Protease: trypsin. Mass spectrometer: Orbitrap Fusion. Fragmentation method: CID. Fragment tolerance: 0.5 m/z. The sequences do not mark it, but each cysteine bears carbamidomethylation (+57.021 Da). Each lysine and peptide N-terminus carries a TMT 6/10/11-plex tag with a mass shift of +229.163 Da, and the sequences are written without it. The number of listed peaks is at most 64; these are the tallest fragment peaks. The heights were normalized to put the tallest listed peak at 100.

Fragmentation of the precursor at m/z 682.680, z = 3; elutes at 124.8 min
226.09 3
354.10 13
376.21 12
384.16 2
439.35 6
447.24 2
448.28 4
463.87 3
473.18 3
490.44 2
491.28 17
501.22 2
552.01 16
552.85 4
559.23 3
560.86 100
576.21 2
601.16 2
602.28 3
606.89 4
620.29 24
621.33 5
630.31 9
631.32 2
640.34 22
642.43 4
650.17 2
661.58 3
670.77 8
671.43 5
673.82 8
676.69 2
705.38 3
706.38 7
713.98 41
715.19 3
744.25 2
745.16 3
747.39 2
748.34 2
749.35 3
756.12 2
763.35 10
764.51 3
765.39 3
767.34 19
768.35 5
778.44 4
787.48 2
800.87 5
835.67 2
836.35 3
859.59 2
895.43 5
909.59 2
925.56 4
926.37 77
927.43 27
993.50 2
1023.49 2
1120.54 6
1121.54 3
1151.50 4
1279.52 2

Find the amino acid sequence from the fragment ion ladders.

At charge 3+, a precursor m/z of 682.680 gives a neutral mass of 2045.018 Da.

y series, reading in from the C-terminus, initial value water plus a proton (19.018):
y1 376.21: +357.19 = K(+229.16)
y2 491.28: +115.07 = D
y3 620.29: +129.01 = E
y4 767.34: +147.05 = F
y5 895.43: +128.09 = Q
y7 1120.54: +225.11 = possibly P + Q
From the end of the y ladder to the whole peptide (MH+): 925.49 = a gap, left open

b series (read from the N-terminus; start 1.007, a proton):
b? 559.23: +558.22 = a gap, left open
b? 706.38: +147.15 = F
b? 763.35: +56.97 = G
b? 926.37: +163.02 = Y
b? 1151.50: +225.13 = possibly P + Q
b? 1279.52: +128.02 = Q

Putting the steps together: [558.22 Da]FGY[225.13 Da]QFEDK. This is not a full sequence.

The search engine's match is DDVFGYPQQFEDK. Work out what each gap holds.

- [TMT6plex]-DDV: calculated 558.285, observed 558.22
- PQ: calculated 225.111, observed 225.13
The whole peptide comes to 2045.015 Da, against 2045.018 measured.

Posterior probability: 0.99
What each peak is:
376.21 → y1 +K
491.28 → y2 +D
620.29 → y3 +E
767.34 → y4 +F
895.43 → y5 +Q
448.28 → y5++
1120.54 → y7 +PQ
560.86 → y7++
642.43 → y8++ +Y
670.77 → y9++ +G
559.23 → b3 +DDV
706.38 → b4 +F
354.10 → b4++
763.35 → b5 +G
926.37 → b6 +Y
463.87 → b6++
1151.50 → b8 +PQ
576.21 → b8++
1279.52 → b9 +Q
640.34 → b9++
713.98 → b10++ +F
778.44 → b11++ +E
473.18 → y2-H2O
602.28 → y3-H2O
749.35 → y4-H2O
552.01 → y7-H2O++
621.33 → y3 isotope
764.51 → b5 isotope
768.35 → y4 isotope
927.43 → b6 isotope
1121.54 → y7 isotope